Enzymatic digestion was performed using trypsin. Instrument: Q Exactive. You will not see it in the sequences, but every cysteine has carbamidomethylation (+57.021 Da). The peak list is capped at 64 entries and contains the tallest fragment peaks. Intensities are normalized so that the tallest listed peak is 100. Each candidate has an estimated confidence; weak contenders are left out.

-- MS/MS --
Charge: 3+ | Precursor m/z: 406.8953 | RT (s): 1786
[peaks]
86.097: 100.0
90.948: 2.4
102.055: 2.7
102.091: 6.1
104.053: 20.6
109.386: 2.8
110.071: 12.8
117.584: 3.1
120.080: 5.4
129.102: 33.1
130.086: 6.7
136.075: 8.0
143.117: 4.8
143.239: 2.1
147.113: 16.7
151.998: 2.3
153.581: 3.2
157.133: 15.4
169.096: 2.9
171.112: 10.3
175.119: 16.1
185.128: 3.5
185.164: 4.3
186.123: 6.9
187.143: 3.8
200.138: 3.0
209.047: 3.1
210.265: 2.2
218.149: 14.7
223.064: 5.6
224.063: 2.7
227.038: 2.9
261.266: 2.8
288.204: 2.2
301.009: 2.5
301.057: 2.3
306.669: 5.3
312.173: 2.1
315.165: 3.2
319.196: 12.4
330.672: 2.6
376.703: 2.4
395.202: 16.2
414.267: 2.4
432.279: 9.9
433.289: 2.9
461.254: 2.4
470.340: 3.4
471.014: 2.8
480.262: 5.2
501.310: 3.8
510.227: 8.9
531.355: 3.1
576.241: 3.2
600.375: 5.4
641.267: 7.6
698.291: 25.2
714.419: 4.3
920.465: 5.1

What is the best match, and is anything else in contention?
- LGKEEMVLTAK (prob. 0.99)

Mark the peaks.
86.097,L/I immonium
102.055,E immonium
104.053,M immonium
129.102,y1-H2O
130.086,y1-NH3
143.117,a2
147.113,y1
171.112,b2
186.123,internal-GK
200.138,y2-H2O
218.149,y2
315.165,internal-GKE
319.196,y3
414.267,y4-H2O
432.279,y4
920.465,y8